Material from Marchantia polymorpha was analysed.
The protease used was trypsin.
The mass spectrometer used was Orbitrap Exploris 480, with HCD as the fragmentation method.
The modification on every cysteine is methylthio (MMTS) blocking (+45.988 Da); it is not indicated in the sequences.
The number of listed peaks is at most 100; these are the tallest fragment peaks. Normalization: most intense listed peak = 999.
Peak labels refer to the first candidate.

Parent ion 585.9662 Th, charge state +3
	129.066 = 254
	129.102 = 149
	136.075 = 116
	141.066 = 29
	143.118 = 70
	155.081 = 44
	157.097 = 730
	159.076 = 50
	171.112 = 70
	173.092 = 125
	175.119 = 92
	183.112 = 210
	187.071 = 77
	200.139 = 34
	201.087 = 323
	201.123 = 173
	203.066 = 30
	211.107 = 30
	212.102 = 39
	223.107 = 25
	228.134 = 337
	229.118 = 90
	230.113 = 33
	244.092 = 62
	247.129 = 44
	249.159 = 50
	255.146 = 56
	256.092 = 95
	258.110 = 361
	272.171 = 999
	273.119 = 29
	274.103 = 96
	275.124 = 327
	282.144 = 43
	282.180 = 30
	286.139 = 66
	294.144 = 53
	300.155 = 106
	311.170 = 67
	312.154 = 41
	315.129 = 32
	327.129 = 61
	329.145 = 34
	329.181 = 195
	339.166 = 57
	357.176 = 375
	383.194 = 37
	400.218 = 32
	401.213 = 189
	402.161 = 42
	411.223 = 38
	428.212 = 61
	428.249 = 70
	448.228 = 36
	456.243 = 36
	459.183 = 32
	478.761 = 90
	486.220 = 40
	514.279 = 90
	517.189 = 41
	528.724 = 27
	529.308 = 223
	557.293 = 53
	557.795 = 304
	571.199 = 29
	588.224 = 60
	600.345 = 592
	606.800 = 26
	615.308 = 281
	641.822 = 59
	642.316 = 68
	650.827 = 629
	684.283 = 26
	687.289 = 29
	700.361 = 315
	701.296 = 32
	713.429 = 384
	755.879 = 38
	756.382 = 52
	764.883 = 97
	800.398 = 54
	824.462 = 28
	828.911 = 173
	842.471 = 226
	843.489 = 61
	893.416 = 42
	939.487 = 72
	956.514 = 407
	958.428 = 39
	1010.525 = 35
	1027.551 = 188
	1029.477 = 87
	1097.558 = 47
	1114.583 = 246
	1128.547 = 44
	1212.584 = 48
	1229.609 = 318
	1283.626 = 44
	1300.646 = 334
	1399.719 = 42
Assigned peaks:
- int GA, 129.066
- a2, 129.102
- int SA-18, 141.066
- int VA-28, 143.118
- b2, 157.097
- int SA, 159.076
- int VA, 171.112
- int AE-28, 173.092
- y1, 175.119
- int AD, 187.071
- a3, 200.139
- int AE, 201.087
- int EV-28, 201.123
- int DS, 203.066
- int EV-18, 211.107
- b3, 228.134
- int EV, 229.118
- int NE, 244.092
- y2-17, 255.146
- int ADS-18, 256.092
- int GAE, 258.110
- y2, 272.171
- int SAN, 273.119
- int ADS, 274.103
- int AEV-18, 282.144
- int VAD, 286.139
- int AEV, 300.155
- int ANE, 315.129
- a4, 329.181
- b4-18, 339.166
- b4, 357.176
- y3, 401.213
- int SANE, 402.161
- int ANEI, 428.212
- a5, 428.249
- b5, 456.243
- y8^2+, 478.761
- y9^2+, 514.279
- y4, 529.308
- y10^2+, 557.795
- y5, 600.345
- y11-17^2+, 606.800
- y11^2+, 615.308
- y12-18^2+, 641.822
- y12^2+, 650.827
- y13^2+, 700.361
- y6, 713.429
- y14-18^2+, 755.879
- y14-18^2+ iso1, 756.382
- y14^2+, 764.883
- y15^2+, 800.398
- y7-18, 824.462
- y16^2+, 828.911
- y7, 842.471
- y8-17, 939.487
- y8, 956.514
- y9-17, 1010.525
- y9, 1027.551
- y10-17, 1097.558
- y10, 1114.583
- y11-17, 1212.584
- y11, 1229.609
- y12-17, 1283.626
- y12, 1300.646
- y13, 1399.719
Peptide: VGAEVADSANEIAKEPR (prob. 99%)
Modifications: none
Elemental formula: C73H122N22O28
Matched intensity: 85%
Bond coverage: 16 of 16
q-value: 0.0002
Measured neutral mass: 1754.877 Da
Cleavage: one end was not made by the enzyme
Order taken from the database: none